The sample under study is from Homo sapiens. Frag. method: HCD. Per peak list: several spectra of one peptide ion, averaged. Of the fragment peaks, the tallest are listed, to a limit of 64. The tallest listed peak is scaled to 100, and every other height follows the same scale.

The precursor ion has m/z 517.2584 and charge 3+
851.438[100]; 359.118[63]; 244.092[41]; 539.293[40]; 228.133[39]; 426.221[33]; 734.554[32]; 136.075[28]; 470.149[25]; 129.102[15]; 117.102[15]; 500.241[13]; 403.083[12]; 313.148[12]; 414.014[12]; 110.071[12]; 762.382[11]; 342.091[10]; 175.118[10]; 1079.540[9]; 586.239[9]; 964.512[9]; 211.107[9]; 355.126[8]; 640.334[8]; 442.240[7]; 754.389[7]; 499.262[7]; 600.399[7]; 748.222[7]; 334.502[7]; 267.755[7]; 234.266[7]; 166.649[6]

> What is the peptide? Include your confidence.
1) VQDQDLPNTPHSKA (99%)

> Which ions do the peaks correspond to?
110.071,imm H
211.107,b2-NH3
228.133,b2
244.092,int QD
313.148,int PNT
359.118,int DQD
426.221,y8^2
442.240,y4
539.293,y5
586.239,b5
640.334,y6
754.389,y7
851.438,y8
964.512,y9
1079.540,y10